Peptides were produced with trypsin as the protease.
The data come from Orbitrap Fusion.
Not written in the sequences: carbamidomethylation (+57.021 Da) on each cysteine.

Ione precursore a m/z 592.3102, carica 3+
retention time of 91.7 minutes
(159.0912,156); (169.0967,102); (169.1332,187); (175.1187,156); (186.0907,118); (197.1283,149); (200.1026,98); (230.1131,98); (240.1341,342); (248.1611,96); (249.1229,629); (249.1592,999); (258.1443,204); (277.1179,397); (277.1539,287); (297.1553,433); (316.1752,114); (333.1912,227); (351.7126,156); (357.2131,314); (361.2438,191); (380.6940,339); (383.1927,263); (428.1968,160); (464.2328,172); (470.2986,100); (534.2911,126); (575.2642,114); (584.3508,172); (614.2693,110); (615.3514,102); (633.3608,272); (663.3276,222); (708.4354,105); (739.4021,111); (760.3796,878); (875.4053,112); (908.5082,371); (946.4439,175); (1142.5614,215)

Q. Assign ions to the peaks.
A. 249.1592 -> a(2)+, 760.3796 -> y(6)+, 297.1553 -> int. PAQ, 240.1341 -> int. EK-H2O, 380.6940 -> y(6)++, 357.2131 -> int. EKV, 277.1539 -> b(2)+, 633.3608 -> b(5)+, 383.1927 -> int. PVAD, 333.1912 -> y(2)+, 663.3276 -> y(5)+, 1142.5614 -> y(10)+, 258.1443 -> int. EK, 169.1332 -> int. VP-CO, 946.4439 -> y(8)+, 464.2328 -> y(3)+, 428.1968 -> int. PAQM, 159.0912 -> W immonium, 197.1283 -> int. VP, 534.2911 -> b(4)+, 575.2642 -> y(4)-NH3+, 875.4053 -> y(7)+, 615.3514 -> b(5)-H2O+, 169.0967 -> int. PA, 470.2986 -> int. IEKV, 200.1026 -> int. AQ

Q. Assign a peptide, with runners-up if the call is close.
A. YIEKVPVADPAQMWK
Confidence: 99%

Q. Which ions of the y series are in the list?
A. y2, y3, y5, y6, y7, y8 and y10.

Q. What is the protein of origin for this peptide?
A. Uncharacterized protein (SPO2723, Q5LPX3, Ruegeria pomeroyi), residues 357 to 371.

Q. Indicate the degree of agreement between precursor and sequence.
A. Computed m/z 592.3114, giving -2.0 ppm error.

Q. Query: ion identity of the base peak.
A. It is a(2)+ at m/z 249.1592: the first 2 residues (YI), charge 1+, minus CO.